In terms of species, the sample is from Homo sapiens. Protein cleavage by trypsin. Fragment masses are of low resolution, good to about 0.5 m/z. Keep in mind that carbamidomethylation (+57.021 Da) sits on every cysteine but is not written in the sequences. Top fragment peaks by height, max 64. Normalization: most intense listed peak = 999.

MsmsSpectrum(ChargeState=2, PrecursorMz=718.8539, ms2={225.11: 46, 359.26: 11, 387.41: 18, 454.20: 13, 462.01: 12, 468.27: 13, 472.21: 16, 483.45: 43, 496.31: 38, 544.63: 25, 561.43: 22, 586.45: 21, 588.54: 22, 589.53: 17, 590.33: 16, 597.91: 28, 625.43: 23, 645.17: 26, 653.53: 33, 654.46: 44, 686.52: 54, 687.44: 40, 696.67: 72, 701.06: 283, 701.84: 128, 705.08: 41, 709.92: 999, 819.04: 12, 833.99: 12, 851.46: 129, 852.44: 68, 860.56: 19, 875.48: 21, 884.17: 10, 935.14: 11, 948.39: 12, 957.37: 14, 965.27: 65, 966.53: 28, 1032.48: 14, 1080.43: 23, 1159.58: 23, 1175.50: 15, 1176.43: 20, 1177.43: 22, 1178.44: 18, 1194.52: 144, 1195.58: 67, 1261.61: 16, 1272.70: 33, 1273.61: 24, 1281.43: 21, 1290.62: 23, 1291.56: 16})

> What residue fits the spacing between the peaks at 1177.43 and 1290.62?
Gap 113.19: leucine or isoleucine (L/I), residue mass 113.08.

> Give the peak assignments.
| m/z | ion |
|---|---|
| 359.26 | y3 |
| 496.31 | y4 |
| 625.43 | y5 |
| 851.46 | y7 |
| 483.45 | y8 2+ |
| 1080.43 | y9 |
| 1194.52 | y10 |
| 597.91 | y10 2+ |
| 1281.43 | y11 |
| 1177.43 | b10 |
| 1290.62 | b11 |
| 1176.43 | y10-H2O |
| 225.11 | b2-H2O |
| 1159.58 | b10-H2O |
| 709.92 | precursor-H2O 2+ |
| 852.44 | y7 isotope |
| 1178.44 | b10 isotope |
| 1195.58 | y10 isotope |
| 1291.56 | b11 isotope |

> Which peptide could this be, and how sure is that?
  [+42.0106]-ISNDNPEEHVLK: 85%

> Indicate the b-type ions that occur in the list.
b10 and b11.

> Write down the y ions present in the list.
y3, y4, y5, y7, y8, y9, y10 and y11.

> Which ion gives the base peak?
The signal at m/z 709.92 is annotated precursor-H2O 2+: the whole peptide after loss of water.

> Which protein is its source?
Activity-dependent neuroprotector homeobox protein (ADNP, Q9H2P0), residues 903 to 914.